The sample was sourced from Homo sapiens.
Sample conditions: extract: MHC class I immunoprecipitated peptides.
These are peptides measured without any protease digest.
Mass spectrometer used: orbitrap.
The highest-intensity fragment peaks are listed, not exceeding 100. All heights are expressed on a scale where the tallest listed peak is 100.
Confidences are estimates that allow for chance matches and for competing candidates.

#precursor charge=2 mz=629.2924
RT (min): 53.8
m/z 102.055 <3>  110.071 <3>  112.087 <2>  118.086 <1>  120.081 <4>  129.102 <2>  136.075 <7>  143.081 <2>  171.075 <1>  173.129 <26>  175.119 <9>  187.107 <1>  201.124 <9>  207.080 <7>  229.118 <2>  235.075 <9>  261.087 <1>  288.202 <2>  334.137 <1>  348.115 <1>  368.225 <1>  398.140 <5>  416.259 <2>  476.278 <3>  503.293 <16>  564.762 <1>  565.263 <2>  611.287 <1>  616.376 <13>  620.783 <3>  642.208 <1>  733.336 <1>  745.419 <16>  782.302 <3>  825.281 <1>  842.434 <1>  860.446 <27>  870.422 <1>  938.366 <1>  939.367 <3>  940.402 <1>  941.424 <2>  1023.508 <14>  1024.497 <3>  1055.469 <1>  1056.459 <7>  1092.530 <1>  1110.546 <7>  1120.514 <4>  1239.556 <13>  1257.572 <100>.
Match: M(+15.99)SYDEISQLR, 99%
Mods: oxidation on M1 | Monoisotopic mass: 1256.5707 Da | Error: -0.4 ppm | Backbone bonds with an ion: 9 of 9 | Protein match: F-box only protein 28 (FBXO28, Q9NVF7) | Residues: 79-88 | Taxon: Homo sapiens | Precursor neutral mass: 1256.570 Da | Order not fixed by the main ion series: none
Peak identities:
102.06,imm E
112.09,imm R-NH3
136.08,imm Y
171.08,b2-CH4SO
175.12,y1
207.08,a2
235.08,b2
288.20,y2
334.14,b3-CH4SO
398.14,b3
416.26,y3
503.29,y4
616.38,y5
620.78,parent-NH3^2
642.21,b5
745.42,y6
842.43,y7-H2O
860.45,y7
1023.51,y8
1092.53,y9-H2O
1110.55,y9
1257.57,parent